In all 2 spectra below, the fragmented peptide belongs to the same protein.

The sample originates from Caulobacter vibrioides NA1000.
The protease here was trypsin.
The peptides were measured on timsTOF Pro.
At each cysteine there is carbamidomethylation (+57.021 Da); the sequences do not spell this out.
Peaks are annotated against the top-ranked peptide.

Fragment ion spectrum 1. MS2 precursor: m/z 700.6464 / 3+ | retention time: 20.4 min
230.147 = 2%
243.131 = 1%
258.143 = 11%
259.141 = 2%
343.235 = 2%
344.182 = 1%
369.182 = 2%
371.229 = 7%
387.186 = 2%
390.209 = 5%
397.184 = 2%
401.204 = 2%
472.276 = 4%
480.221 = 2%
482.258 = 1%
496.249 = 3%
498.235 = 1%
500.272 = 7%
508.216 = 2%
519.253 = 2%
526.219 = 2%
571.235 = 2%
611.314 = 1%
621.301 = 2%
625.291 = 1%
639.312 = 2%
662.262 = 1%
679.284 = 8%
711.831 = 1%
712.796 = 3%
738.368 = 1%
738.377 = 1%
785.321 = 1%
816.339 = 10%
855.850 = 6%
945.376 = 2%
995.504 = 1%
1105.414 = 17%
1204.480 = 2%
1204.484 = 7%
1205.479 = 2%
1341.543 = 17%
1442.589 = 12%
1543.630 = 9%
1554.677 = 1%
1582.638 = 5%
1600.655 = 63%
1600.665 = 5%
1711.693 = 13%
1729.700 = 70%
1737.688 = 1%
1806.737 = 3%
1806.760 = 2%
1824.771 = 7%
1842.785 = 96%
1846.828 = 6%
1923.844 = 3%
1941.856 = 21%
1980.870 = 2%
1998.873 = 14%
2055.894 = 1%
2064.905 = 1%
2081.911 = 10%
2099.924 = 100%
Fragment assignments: 390.209: y4, 519.253: y5 +E, 679.284: y6 +C, 816.339: y7 +H, 945.376: y8 +E, 1105.414: y9 +C, 1204.484: y10 +V, 1341.543: y11 +H, 1442.589: y12 +T, 1543.630: y13 +T, 1600.655: y14 +G, 1729.700: y15 +E, 1842.785: y16 +L, 1941.856: y17 +V, 1998.873: y18 +G, 258.143: b3 +TGV, 371.229: b4 +L, 500.272: b5 +E, 995.504: b10, 662.262: y6-NH3, 712.796: y12-H2O++, 1582.638: y14-H2O, 1711.693: y15-H2O, 1824.771: y16-H2O, 1923.844: y17-H2O, 1980.870: y18-H2O, 482.258: b5-H2O, 230.147: a3, 343.235: a4, 472.276: a5, 2099.924: prec, 397.184: int. GTTH, 401.204: int. LEGT, 1205.479: y10 iso1
Sequences that fit:
1. TGVLEGTTHVCEHCEGTGR (0.99)

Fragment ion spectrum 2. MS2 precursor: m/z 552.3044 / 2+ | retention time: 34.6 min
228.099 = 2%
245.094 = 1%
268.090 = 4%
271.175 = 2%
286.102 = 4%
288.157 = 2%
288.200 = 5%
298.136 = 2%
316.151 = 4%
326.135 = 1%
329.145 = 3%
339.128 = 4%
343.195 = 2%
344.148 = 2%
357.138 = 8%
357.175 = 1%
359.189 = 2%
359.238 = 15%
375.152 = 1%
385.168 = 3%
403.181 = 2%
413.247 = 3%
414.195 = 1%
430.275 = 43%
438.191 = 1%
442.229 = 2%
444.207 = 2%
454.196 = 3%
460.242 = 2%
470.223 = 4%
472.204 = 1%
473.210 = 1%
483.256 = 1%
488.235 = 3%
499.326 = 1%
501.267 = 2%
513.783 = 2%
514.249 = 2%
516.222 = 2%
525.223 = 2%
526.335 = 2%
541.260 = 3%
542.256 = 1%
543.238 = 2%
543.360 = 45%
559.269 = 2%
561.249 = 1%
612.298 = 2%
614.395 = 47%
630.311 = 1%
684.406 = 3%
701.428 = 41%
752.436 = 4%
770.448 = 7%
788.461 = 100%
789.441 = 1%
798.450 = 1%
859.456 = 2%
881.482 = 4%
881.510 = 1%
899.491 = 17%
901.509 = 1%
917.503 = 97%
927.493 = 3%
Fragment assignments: 288.200: y2 +LR, 359.238: y3 +A, 430.275: y4 +A, 543.360: y5 +L, 614.395: y6 +A, 701.428: y7 +S, 788.461: y8 +S, 917.503: y9 +E, 316.151: b3 +SVE, 403.181: b4 +S, 561.249: b6 +SA, 271.175: y2-NH3, 413.247: y4-NH3, 526.335: y5-NH3, 684.406: y7-NH3, 770.448: y8-H2O, 899.491: y9-H2O, 298.136: b3-H2O, 385.168: b4-H2O, 472.204: b5-H2O, 543.238: b6-H2O, 288.157: a3, 343.195: int. SALA, 359.189: int. SSAL, 375.152: int. ESSA
Sequences that fit:
1. SVESSALAALR (0.99)

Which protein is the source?
Ribonuclease E (rne, A0A0H3CAR6).

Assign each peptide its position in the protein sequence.
TGVLEGTTHVCEHCEGTGR (451-469), SVESSALAALR (472-482).

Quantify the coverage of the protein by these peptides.
Together they cover 30 out of 898 residues (3%).